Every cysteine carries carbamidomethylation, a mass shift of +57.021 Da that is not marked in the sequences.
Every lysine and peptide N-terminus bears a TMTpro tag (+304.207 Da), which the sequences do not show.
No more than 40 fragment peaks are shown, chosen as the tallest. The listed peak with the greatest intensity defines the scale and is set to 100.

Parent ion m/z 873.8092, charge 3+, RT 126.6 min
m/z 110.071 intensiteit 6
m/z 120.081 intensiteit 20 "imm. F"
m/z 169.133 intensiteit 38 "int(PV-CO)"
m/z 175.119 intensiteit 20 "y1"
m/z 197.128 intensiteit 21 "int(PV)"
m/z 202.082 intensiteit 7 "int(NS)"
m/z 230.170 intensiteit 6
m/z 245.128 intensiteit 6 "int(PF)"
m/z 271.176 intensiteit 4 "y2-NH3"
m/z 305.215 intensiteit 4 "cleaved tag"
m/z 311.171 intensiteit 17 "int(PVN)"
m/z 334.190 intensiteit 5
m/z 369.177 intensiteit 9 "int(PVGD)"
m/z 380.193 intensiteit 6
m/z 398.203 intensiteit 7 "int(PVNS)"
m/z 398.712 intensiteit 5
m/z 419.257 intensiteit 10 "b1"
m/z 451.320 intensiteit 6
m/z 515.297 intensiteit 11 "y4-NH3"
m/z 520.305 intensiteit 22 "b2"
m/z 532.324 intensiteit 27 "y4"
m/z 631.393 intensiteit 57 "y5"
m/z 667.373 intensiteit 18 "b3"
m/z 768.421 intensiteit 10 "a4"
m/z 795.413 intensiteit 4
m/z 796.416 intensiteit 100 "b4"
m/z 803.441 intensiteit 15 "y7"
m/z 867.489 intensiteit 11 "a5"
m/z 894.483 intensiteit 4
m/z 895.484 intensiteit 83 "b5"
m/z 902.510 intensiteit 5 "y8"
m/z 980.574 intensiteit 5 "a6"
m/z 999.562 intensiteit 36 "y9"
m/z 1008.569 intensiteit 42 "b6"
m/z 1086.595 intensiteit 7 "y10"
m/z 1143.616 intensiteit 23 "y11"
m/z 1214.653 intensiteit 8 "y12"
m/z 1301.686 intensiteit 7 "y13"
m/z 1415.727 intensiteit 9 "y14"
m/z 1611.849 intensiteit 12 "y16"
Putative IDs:
1. NTFEVIPVNSAGSPVGDVPFIR | 99%
Mods: only the fixed ones
Elemental formula: C113[13C]7H188N28[15N]2O35
Calculated monoisotopic mass: 2618.4029 Da
Share of listed intensity explained: 94%
Backbone bonds with an ion: 17 of 21
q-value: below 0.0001
From protein: Disco-interacting protein 2 homolog B (DIP2B, Q9P265)
Position in protein: 772-793
Organism: Homo sapiens
Precursor neutral mass: 2618.406 Da

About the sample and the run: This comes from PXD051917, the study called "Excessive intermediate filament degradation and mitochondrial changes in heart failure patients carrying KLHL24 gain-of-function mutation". The sample is from Homo sapiens. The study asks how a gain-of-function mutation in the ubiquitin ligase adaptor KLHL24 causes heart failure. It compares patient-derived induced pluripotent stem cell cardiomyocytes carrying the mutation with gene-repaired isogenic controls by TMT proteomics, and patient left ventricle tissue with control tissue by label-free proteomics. Protein digestion was performed with trypsin. Spectra from Orbitrap Exploris 480, fragmentation method HCD.